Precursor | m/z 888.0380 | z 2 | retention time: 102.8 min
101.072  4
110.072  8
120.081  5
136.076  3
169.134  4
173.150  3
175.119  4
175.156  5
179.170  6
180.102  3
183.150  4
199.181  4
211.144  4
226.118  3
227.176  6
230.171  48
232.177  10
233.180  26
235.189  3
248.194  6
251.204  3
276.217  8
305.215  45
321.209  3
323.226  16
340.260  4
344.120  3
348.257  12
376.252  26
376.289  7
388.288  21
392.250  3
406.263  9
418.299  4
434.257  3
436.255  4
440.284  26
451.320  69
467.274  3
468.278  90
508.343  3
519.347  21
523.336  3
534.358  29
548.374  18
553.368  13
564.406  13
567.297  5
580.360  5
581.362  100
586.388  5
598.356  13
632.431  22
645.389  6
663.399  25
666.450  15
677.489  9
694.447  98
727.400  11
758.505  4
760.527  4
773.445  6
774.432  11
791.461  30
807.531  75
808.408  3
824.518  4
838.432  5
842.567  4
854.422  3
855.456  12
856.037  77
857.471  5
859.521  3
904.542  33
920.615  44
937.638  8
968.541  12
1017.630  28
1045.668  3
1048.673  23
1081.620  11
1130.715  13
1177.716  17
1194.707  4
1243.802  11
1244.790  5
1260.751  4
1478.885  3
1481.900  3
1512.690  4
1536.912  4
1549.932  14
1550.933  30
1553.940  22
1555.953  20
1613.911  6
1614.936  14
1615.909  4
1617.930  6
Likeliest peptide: (tmtpro)-YLILLQEM(ox)K(tmtpro)
Estimated probability: 0.99
Modified residues: a TMTpro tag on the N-terminus, oxidation on M8 and a TMTpro tag on K9 | Elemental formula: C70[13C]14H141N13[15N]4O21S | Mass error: +3.1 ppm | Share of listed intensity explained: 63% | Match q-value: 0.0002 | Source protein: TBC1 domain family member 2B (TBC1D2B, Q9UPU7) | Position in protein: 542-550 | Organism: Homo sapiens | Measured neutral mass: 1774.061 Da | Stretches of unproven order: none
What each peak is: 451.320 -> y1 +K(tmtpro); 598.356 -> y2 +M(ox); 727.400 -> y3 +E; 855.456 -> y4 +Q; 968.541 -> y5 +L; 1081.620 -> y6 +L; 1194.707 -> y7 +I; 468.278 -> b1 +(tmtpro)-Y; 581.362 -> b2 +L; 694.447 -> b3 +I; 807.531 -> b4 +L; 920.615 -> b5 +L; 1048.673 -> b6 +Q; 1177.716 -> b7 +E; 534.358 -> y2-CH4SO; 663.399 -> y3-CH4SO; 791.461 -> y4-CH4SO; 838.432 -> y4-NH3; 904.542 -> y5-CH4SO; 1017.630 -> y6-CH4SO; 1130.715 -> y7-CH4SO; 1243.802 -> y8-CH4SO; 645.389 -> y8-H2O++; 1260.751 -> b8-CH4SO; 440.284 -> a1; 553.368 -> a2; 666.450 -> a3; 856.037 -> precursor-CH4SO++; 199.181 -> int. LI-CO; 227.176 -> int. LI; 340.260 -> int. LIL; 101.072 -> immonium Q; 136.076 -> immonium Y; 305.215 -> tag ion

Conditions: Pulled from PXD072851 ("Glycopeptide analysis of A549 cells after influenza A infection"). Sample conditions: organism: Homo sapiens; influenza A virus; strain: A549; material: cells; fraction: F14. The digesting enzyme was trypsin. Fragmented by HCD.